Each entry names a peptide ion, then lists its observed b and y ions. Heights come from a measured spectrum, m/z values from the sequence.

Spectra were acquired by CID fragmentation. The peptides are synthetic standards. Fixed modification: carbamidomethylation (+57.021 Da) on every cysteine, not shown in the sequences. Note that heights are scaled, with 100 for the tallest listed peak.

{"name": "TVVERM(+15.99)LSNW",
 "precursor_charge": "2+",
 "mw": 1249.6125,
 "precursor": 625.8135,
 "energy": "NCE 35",
 "msms": {"1050.504": [25, "y8"], "1046.530": [38, "b9"], "932.487": [50, "b8"], "845.455": [100, "b7"], "732.371": [75, "b6"], "585.336": [25, "b5"], "525.755": [62, "y8^2+"], "523.769": [50, "b9^2+"], "406.172": [38, "y3"], "319.140": [25, "y2"], "205.097": [62, "y1"]}}

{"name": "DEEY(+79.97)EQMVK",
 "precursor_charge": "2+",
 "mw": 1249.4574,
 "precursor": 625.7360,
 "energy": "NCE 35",
 "msms": {"1104.359": [32, "b8"], "1006.395": [66, "y7"], "1005.291": [22, "b7"], "877.353": [74, "y6"], "874.250": [9, "b6"], "746.192": [8, "b5"], "634.323": [19, "y5"], "617.149": [100, "b4"], "568.222": [13, "y8^2+"], "505.280": [16, "y4"], "503.701": [29, "y7^2+"], "439.180": [5, "y6^2+"], "377.222": [14, "y3"], "374.119": [43, "b3"], "253.144": [1, "y4^2+"], "246.181": [10, "y2"], "245.077": [32, "b2"]}}

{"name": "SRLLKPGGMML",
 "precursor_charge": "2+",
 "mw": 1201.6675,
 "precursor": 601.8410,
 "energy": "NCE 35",
 "msms": {"1071.580": [2, "b10"], "959.542": [3, "y9"], "940.540": [3, "b9"], "846.458": [2, "y8"], "809.499": [2, "b8"], "752.478": [1, "b7"], "733.374": [2, "y7"], "558.325": [10, "y10^2+"], "536.294": [49, "b10^2+"], "508.226": [2, "y5"], "480.274": [7, "y9^2+"], "470.773": [66, "b9^2+"], "470.309": [100, "b4"], "451.204": [3, "y4"], "357.224": [19, "b3"], "348.232": [1, "b6^2+"], "299.705": [5, "b5^2+"], "263.142": [2, "y2"], "244.140": [7, "b2"]}}

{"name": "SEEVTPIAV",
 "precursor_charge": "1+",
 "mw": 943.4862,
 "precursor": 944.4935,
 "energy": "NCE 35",
 "msms": {"857.461": [1, "y8"], "827.415": [100, "b8"], "756.377": [59, "b7"], "728.419": [12, "y7"], "643.293": [5, "b6"], "599.376": [10, "y6"], "546.241": [18, "b5"], "500.308": [23, "y5"], "399.260": [81, "y4"], "346.124": [2, "b3"], "302.207": [1, "y3"]}}

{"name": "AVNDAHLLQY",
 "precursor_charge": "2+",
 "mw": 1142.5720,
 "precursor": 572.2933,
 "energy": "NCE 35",
 "msms": {"973.474": [18, "y8"], "962.505": [64, "b9"], "859.431": [4, "y7"], "834.447": [63, "b8"], "744.404": [3, "y6"], "721.363": [7, "b7"], "673.367": [3, "y5"], "608.279": [5, "b6"], "536.775": [2, "y9^2+"], "536.308": [5, "y4"], "487.241": [10, "y8^2+"], "481.756": [100, "b9^2+"], "471.220": [3, "b5"], "423.224": [8, "y3"], "417.727": [6, "b8^2+"], "400.183": [3, "b4"], "310.140": [20, "y2"], "285.156": [2, "b3"], "182.081": [19, "y1"], "171.113": [2, "b2"]}}

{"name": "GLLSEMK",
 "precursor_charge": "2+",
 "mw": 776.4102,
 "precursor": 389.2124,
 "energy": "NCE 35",
 "msms": {"631.312": [3, "b6"], "607.312": [100, "y5"], "500.271": [2, "b5"], "494.228": [34, "y4"], "407.196": [4, "y3"], "371.229": [11, "b4"], "360.702": [2, "y6^2+"], "304.160": [9, "y5^2+"], "284.197": [14, "b3"], "278.153": [4, "y2"], "171.113": [27, "b2"], "147.113": [3, "y1"]}}

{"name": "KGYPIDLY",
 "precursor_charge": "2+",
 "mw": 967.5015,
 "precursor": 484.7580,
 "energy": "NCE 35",
 "msms": {"787.435": [100, "b7"], "674.351": [20, "b6"], "620.329": [11, "y5"], "559.324": [12, "b5"], "446.240": [1, "b4"], "410.192": [5, "y3"], "394.221": [10, "b7^2+"], "349.187": [12, "b3"], "295.165": [9, "y2"], "182.081": [40, "y1"]}}

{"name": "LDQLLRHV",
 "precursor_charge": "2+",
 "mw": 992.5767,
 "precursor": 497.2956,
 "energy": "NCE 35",
 "msms": {"880.500": [6, "y7"], "876.505": [12, "b7"], "765.473": [19, "y6"], "739.446": [55, "b6"], "637.414": [47, "y5"], "583.345": [8, "b5"], "524.330": [75, "y4"], "470.261": [20, "b4"], "440.754": [59, "y7^2+"], "438.756": [97, "b7^2+"], "411.246": [53, "y3"], "383.240": [100, "y6^2+"], "370.227": [8, "b6^2+"], "357.177": [31, "b3"], "262.669": [6, "y4^2+"], "255.145": [33, "y2"], "229.118": [12, "b2"]}}

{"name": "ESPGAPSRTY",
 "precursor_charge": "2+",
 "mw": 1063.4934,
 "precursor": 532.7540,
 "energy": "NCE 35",
 "msms": {"848.426": [3, "y8"], "751.373": [1, "y7"], "694.352": [1, "y6"], "623.315": [47, "y5"], "442.193": [8, "b5"], "424.717": [100, "y8^2+"]}}